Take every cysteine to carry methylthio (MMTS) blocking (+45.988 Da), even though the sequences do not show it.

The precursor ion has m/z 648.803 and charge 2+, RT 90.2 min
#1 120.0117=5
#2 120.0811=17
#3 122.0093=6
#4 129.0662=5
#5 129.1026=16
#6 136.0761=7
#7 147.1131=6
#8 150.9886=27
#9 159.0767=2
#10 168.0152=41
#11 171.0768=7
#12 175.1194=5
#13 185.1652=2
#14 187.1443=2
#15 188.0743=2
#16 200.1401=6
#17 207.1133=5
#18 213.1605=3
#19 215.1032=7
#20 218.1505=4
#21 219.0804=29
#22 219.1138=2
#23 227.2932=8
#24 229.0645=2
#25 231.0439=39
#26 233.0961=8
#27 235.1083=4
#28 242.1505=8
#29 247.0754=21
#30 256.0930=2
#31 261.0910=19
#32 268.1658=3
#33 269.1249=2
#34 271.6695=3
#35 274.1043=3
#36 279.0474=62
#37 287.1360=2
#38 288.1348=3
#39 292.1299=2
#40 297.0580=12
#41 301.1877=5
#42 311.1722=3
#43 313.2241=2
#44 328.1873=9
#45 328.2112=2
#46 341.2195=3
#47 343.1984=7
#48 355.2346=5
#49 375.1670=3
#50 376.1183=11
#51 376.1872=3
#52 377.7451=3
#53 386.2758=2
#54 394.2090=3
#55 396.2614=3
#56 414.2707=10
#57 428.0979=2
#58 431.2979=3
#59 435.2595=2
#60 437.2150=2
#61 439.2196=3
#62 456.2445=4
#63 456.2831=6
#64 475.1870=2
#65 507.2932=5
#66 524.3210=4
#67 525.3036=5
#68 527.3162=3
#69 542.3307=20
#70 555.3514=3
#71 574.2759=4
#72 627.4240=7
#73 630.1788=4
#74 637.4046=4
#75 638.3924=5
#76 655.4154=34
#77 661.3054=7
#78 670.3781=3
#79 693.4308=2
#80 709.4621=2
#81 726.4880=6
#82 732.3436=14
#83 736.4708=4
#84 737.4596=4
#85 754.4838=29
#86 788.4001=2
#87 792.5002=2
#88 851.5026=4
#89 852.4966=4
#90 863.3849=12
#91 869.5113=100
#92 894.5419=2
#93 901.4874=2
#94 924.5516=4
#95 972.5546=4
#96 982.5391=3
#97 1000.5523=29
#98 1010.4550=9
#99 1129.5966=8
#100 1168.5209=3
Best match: KATLQLVDMEC (confidence 99%)
Mods: only the fixed ones
Molecular formula: C53H93N13O18S3
Cleavages seen: 9 of 10
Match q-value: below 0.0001
Order not shown by the fragments: K1-A2
Fragment annotation:
168.02 y1
297.06 y2
428.10 y3
200.14 b2
301.19 b3
414.27 b4
542.33 b5
271.67 b5^2+
655.42 b6
328.21 b6^2+
754.48 b7
377.75 b7^2+
869.51 b8
435.26 b8^2+
1000.55 b9
1129.60 b10
279.05 y2-18
396.26 b4-18
524.32 b5-18
525.30 b5-17
637.40 b6-18
638.39 b6-17
736.47 b7-18
737.46 b7-17
851.50 b8-18
982.54 b9-18
386.28 a4
627.42 a6
726.49 a7
972.55 a9
185.17 LV-28 internal
213.16 LV internal
215.10 VD internal
219.08 DM-28 internal
233.10 ME-28 internal
242.15 LQ internal
247.08 DM internal
261.09 ME internal
328.19 LVD internal
341.22 QLV internal
343.20 TLQ internal
355.23 LQL internal
376.12 DME internal
456.24 QLVD internal
456.28 TLQL internal
475.19 VDME internal

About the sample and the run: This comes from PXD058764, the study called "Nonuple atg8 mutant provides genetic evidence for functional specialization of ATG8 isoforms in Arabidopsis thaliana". Organism of origin: Arabidopsis thaliana. Recorded for this sample: strain: Col-0; material: seedlings, 7-day-old; extract: streptavidin pull-down of biotinylated proteins, on-bead trypsin digest. Proteins were subjected to digestion with trypsin. Fragment spectra were generated by HCD and measured on Orbitrap Exploris 480.